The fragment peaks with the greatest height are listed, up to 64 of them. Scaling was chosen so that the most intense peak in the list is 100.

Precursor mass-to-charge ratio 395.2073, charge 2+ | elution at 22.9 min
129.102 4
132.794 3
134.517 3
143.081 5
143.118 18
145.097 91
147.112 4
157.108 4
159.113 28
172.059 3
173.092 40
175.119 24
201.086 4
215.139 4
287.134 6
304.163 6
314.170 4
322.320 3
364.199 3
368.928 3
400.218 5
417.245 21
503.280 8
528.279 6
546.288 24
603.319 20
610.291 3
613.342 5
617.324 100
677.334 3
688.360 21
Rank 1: TAAELER
ID confidence: 0.99
Monoisotopic mass: 788.4028 Da
Source protein: Uncharacterized protein (AXG93_3384s1200, A0A176WHL7)
Species: Marchantia polymorpha
Neutral mass: 788.400 Da
Order not fixed by the main ion series: none
Fragment ions: 617.324 -> y(5), 145.097 -> a(2), 173.092 -> b(2), 175.119 -> y(1), 546.288 -> y(4), 417.245 -> y(3), 688.360 -> y(6), 528.279 -> y(4)-H2O, 287.134 -> y(2)-NH3, 304.163 -> y(2), 143.081 -> internal AA, 400.218 -> y(3)-NH3, 201.086 -> internal AE, 157.108 -> y(1)-H2O, 314.170 -> internal AEL

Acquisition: In terms of species, the sample is from Marchantia polymorpha. Peptides were generated by digestion with trypsin. For these measurements the instrument was Orbitrap Exploris 480 and fragmentation was done by HCD.